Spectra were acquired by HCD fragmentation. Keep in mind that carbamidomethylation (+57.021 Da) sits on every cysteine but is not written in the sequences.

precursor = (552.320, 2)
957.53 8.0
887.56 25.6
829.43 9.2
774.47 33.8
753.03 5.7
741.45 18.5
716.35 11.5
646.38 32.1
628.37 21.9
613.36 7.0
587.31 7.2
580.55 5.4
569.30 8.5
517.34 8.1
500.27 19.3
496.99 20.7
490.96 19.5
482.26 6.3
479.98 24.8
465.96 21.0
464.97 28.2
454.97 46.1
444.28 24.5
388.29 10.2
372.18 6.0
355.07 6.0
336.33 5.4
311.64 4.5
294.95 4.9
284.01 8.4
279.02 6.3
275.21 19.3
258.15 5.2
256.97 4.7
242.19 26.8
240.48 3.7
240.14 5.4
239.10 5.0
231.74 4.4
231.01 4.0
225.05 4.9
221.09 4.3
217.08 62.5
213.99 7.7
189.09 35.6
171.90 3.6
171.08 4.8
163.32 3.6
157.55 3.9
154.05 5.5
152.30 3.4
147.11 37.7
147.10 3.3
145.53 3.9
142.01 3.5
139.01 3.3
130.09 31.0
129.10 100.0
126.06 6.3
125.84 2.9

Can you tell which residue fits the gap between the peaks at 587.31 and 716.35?
A residue mass of 129.04, that of glutamate (E), matches the observed gap of 129.04.

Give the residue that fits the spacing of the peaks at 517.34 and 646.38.
A residue mass of 129.04, that of glutamate (E), matches the observed gap of 129.04.

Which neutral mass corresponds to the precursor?
A neutral mass of 1102.625 Da follows from (m/z − 1.00728) × 2.

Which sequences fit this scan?
SELKEELKK
Estimated confidence: 99%
Other contenders: none in contention

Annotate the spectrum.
{"129.10": "y1-H2O", "130.09": "y1-NH3", "147.11": "y1", "189.09": "a2", "217.08": "b2", "240.14": "int. KE-H2O", "242.19": "int. LK", "258.15": "int. KE", "275.21": "y2", "372.18": "int. EEL", "388.29": "y3", "444.28": "y7 2+", "500.27": "int. ELKE", "517.34": "y4", "569.30": "b5-H2O", "587.31": "b5", "628.37": "y5-H2O", "646.38": "y5", "716.35": "b6", "774.47": "y6", "829.43": "b7", "887.56": "y7", "957.53": "b8"}